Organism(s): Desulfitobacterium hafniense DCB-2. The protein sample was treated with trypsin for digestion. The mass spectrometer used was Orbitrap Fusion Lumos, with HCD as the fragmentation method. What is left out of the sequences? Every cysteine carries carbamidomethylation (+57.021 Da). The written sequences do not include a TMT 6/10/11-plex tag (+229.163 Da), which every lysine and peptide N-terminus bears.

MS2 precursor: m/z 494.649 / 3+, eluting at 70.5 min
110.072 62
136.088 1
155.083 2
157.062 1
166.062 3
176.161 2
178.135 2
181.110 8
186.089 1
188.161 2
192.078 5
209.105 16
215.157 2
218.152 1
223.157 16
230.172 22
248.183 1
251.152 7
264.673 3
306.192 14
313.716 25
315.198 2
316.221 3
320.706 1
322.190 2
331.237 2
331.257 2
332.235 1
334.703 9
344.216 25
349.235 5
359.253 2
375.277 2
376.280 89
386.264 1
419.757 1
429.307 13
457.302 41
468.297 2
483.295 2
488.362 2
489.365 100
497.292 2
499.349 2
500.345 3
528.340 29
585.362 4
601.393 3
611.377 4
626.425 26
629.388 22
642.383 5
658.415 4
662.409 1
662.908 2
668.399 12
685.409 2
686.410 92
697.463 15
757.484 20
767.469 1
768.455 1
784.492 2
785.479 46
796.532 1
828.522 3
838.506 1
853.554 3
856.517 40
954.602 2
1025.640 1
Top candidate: NIATGVAHIK
Posterior probability: 0.99
Chemical formula: C61[13C]8H118N16[15N]2O17; Theoretical neutral mass: 1480.9131 Da; Bonds covered: 9 of 9; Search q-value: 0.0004; Protein match: Small ribosomal subunit protein uS11 (rpsK, B8G1Z2); Location: 15-24; Species: Desulfitobacterium hafniense; Observed mass: 1480.925 Da; Order not shown by the fragments: none
Identified fragments: 376.280 = y1 +K, 489.365 = y2 +I, 626.425 = y3 +H, 313.716 = y3^2, 697.463 = y4 +A, 349.235 = y4^2, 796.532 = y5 +V, 853.554 = y6 +G, 954.602 = y7 +T, 1025.640 = y8 +A, 344.216 = b1 +N, 457.302 = b2 +I, 528.340 = b3 +A, 629.388 = b4 +T, 686.410 = b5 +G, 785.479 = b6 +V, 856.517 = b7 +A, 497.292 = b8^2 +H, 359.253 = y1-NH3, 611.377 = b4-H2O, 668.399 = b5-H2O, 767.469 = b6-H2O, 768.455 = b6-NH3, 838.506 = b7-H2O, 316.221 = a1, 429.307 = a2, 500.345 = a3, 601.393 = a4, 658.415 = a5, 757.484 = a6, 828.522 = a7, 181.110 = internal AH-CO, 209.105 = internal AH, 223.157 = internal HI-CO, 251.152 = internal HI, 322.190 = internal AHI, 110.072 = H immonium, 230.172 = intact tag